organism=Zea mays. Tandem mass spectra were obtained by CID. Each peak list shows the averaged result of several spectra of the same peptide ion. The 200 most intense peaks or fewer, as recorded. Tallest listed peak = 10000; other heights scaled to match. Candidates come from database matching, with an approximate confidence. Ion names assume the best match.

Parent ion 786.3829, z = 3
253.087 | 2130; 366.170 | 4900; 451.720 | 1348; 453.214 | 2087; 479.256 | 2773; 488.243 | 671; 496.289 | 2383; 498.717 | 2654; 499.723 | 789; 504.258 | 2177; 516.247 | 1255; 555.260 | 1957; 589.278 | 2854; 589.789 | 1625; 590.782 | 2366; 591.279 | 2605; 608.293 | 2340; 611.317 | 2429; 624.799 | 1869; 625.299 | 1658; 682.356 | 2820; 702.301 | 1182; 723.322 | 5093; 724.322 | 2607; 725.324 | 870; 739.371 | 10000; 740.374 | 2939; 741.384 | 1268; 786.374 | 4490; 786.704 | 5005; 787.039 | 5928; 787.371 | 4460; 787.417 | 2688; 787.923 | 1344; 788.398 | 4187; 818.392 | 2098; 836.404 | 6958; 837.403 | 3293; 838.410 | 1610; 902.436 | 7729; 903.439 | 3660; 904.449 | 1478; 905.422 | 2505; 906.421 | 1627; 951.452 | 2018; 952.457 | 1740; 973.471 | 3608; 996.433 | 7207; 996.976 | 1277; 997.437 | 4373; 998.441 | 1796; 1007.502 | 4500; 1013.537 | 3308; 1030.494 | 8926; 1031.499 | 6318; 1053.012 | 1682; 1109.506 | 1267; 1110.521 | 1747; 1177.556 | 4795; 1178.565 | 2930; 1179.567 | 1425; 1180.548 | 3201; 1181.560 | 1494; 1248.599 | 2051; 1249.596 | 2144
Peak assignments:
| m/z | ion |
|---|---|
| 253.087 | b2+ |
| 366.170 | b3+ |
| 451.720 | y8++ |
| 479.256 | b4+ |
| 496.289 | y4+ |
| 498.717 | b8++ |
| 555.260 | b9++ |
| 589.278 | y11++ |
| 589.789 | y11++ iso1 |
| 590.782 | b10++ |
| 591.279 | b10++ iso1 |
| 608.293 | b5+ |
| 611.317 | y5+ |
| 624.799 | y12++ |
| 625.299 | y12++ iso1 |
| 682.356 | y6+ |
| 723.322 | b6+ |
| 724.322 | b6+ iso1 |
| 725.324 | b6+ iso2 |
| 739.371 | y7+ |
| 740.374 | y7+ iso1 |
| 741.384 | y7+ iso2 |
| 786.374 | precursor+++ |
| 786.704 | precursor+++ iso1 |
| 787.039 | precursor+++ iso2 |
| 787.371 | precursor+++ iso3 |
| 818.392 | b7-H2O+ |
| 836.404 | b7+ |
| 837.403 | b7+ iso1 |
| 838.410 | b7+ iso2 |
| 902.436 | y8+ |
| 903.439 | y8+ iso1 |
| 904.449 | y8+ iso2 |
| 973.471 | y9+ |
| 996.433 | b8+ |
| 997.437 | b8+ iso1 |
| 998.441 | b8+ iso2 |
| 1030.494 | y10+ |
| 1031.499 | y10+ iso1 |
| 1053.012 | y19++ |
| 1109.506 | b9+ |
| 1110.521 | b9+ iso1 |
| 1177.556 | y11+ |
| 1178.565 | y11+ iso1 |
| 1179.567 | y11+ iso2 |
| 1180.548 | b10+ |
| 1181.560 | b10+ iso1 |
| 1248.599 | y12+ |
| 1249.596 | y12+ iso1 |
Proposed peptides: {"DHLIEDIC(cam)LAFGAYGADHAIR": "very strong, 99%"}
Mods: carbamidomethylation on C8
Intensity explained: 83%
Cleavages seen: 16 of 20
Protein: Indole-3-acetaldehyde oxidase (AO2, O23888)
Order not shown by the fragments: D1-H2, H18-R21